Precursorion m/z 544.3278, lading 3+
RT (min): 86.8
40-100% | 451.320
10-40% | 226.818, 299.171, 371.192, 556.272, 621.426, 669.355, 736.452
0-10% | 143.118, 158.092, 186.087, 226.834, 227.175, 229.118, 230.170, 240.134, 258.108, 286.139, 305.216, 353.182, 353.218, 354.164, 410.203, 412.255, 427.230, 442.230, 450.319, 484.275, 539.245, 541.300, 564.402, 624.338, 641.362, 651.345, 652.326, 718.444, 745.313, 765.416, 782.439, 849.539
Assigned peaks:
451.320: y1 +K[TMTpro]
564.402: y2 +I
621.426: y3 +G
736.452: y4 +D
849.539: y5 +I
186.087: b2 +NA
299.171: b3 +L
427.230: b4 +Q
556.272: b5 +E
669.355: b6 +L
782.439: b7 +I
718.444: y4-H2O
410.203: b4-NH3
539.245: b5-NH3
651.345: b6-H2O
652.326: b6-NH3
765.416: b7-NH3
158.092: a2
641.362: a6
227.175: int(LI)
229.118: int(ID)
258.108: int(QE)
286.139: int(IDG)
353.182: int(LQE-H2O)
371.192: int(LQE)
442.230: int(ALQE)
484.275: int(LQEL)
305.216: tag ion
Sequences that fit:
* NALQELIIDGIK[TMTpro] 0.99
PTMs: a TMTpro tag on K12; Molecular formula: C67[13C]7H128N16[15N]2O22; Mass error: -0.6 ppm; Explained intensity: 80%; Measured neutral mass: 1629.962 Da; Residues the ladder does not order: N1-A2

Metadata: The proteins underwent trypsin digestion. MS used: Orbitrap Fusion Lumos.